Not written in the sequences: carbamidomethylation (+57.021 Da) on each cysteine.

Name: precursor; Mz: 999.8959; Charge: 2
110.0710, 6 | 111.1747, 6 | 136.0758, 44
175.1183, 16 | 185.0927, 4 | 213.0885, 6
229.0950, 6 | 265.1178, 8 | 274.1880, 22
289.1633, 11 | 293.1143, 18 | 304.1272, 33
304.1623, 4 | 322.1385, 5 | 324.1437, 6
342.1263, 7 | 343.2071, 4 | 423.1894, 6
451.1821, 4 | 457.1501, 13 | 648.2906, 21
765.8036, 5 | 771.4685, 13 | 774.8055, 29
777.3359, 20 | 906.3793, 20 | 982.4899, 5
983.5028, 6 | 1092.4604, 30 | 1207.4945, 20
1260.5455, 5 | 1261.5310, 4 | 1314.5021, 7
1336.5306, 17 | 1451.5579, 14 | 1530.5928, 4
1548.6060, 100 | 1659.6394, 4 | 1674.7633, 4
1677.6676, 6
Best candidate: GTYEPDEDWEESQEER [0.99]
PTMs: none
Formula: C83H115N21O37
Error: +0.5 ppm
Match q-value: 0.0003
Protein: Aquaporin-5 (AQP5, F1N5Z0)
Protein positions: 365-380
Observed mass: 1997.777 Da
Marked peaks: 1548.6060 -> y12; 136.0758 -> immonium Y; 304.1272 -> b3-H2O; 1092.4604 -> y8; 774.8055 -> y12²⁺; 648.2906 -> y5; 777.3359 -> y6; 1207.4945 -> y9; 906.3793 -> y7; 293.1143 -> int YE; 1336.5306 -> y10; 175.1183 -> y1; 1451.5579 -> y11; 265.1178 -> int TY; 213.0885 -> int PD; 1677.6676 -> y13; 423.1894 -> a4; 765.8036 -> y12-H2O²⁺; 322.1385 -> b3; 451.1821 -> b4; 185.0927 -> int PD-CO; 1659.6394 -> y13-H2O; 1530.5928 -> y12-H2O; 304.1623 -> y2

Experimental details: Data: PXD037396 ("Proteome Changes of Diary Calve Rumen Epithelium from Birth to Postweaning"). The biological source of the sample is Bos taurus. Digestion enzyme: trypsin. The instrument was Q Exactive HF, and the fragmentation method was HCD.